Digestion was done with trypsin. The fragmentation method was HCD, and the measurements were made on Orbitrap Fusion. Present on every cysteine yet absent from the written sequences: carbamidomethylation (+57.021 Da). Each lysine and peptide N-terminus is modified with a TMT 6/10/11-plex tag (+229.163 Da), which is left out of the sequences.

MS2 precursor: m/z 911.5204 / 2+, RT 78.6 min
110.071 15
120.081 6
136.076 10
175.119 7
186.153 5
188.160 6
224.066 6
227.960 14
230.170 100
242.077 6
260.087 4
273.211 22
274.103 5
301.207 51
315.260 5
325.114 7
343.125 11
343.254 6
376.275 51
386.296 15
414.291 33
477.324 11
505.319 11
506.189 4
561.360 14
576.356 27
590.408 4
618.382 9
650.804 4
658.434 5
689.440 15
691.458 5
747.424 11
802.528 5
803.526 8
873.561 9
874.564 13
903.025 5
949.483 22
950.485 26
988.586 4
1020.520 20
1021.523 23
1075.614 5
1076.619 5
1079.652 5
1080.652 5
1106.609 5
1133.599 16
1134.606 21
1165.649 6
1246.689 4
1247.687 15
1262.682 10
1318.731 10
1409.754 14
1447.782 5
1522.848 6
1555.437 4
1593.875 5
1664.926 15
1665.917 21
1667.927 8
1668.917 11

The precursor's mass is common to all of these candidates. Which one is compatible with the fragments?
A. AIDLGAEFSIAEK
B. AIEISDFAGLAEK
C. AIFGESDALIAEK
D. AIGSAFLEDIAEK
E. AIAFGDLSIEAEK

Candidate C, AIFGESDALIAEK. Ion matches (b and y): 8 for A, 8 for B, 17 for C, 8 for D and 6 for E.

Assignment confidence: 0.99
Labelled peaks: {"376.275": "y1", "505.319": "y2", "576.356": "y3", "689.440": "y4", "802.528": "y5", "873.561": "y6", "988.586": "y7", "1075.614": "y8", "301.207": "b1", "414.291": "b2", "561.360": "b3", "618.382": "b4", "747.424": "b5", "949.483": "b7", "1020.520": "b8", "1133.599": "b9", "1246.689": "b10", "273.211": "a1", "386.296": "a2", "274.103": "int GES", "120.081": "immonium F", "230.170": "intact tag", "950.485": "b7 M+1", "1021.523": "b8 M+1", "1076.619": "y8 M+1", "1134.606": "b9 M+1"}